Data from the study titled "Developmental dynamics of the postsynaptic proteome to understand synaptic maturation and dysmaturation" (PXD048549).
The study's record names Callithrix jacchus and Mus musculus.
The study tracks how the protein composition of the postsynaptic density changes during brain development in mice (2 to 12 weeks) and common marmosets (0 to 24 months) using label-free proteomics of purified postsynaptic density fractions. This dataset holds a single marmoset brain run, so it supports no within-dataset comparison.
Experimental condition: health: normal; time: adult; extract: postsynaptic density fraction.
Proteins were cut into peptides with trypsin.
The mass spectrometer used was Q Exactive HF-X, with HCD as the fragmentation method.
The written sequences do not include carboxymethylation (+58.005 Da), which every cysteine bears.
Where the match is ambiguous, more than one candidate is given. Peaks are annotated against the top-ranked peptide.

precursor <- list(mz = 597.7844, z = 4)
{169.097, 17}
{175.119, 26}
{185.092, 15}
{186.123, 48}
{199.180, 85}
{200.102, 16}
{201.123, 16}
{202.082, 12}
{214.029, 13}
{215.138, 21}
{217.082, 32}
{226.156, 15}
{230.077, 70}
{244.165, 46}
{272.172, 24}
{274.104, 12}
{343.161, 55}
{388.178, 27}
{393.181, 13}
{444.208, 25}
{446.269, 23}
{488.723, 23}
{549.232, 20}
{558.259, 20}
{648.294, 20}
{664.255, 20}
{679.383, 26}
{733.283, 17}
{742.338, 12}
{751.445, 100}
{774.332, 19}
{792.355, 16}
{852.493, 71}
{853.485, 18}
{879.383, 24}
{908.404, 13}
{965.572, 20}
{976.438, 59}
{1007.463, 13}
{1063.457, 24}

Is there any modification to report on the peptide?
No.

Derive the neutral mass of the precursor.
With 1.00728 as the proton mass, (m/z − 1.00728) × 4 = 2387.108 Da.

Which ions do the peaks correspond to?
- 244.165: y2 +PK
- 549.232: y5 +CGS
- 664.255: y6 +D
- 792.355: y7 +K
- 879.383: y8 +S
- 976.438: y9 +P
- 488.723: y9++
- 1063.457: y10 +S
- 444.208: y13+++ +GPL
- 186.123: b2 +GK
- 388.178: b4 +SD
- 648.294: b6 +PY
- 393.181: b7++ +H
- 558.259: b11++
- 226.156: y2-H2O
- 774.332: y7-H2O
- 169.097: b2-NH3

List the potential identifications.
1) GKSDPYHATTGPLSPSKDCGSPK [very high, 99%]

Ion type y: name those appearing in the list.
y2, y5, y6, y7, y8, y9, y10 and y13.

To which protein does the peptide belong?
Gap junction protein (GJA1, A0A5F4W909, Callithrix jacchus), residues 255 to 277.

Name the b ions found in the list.
b2, b4, b6, b7 and b11.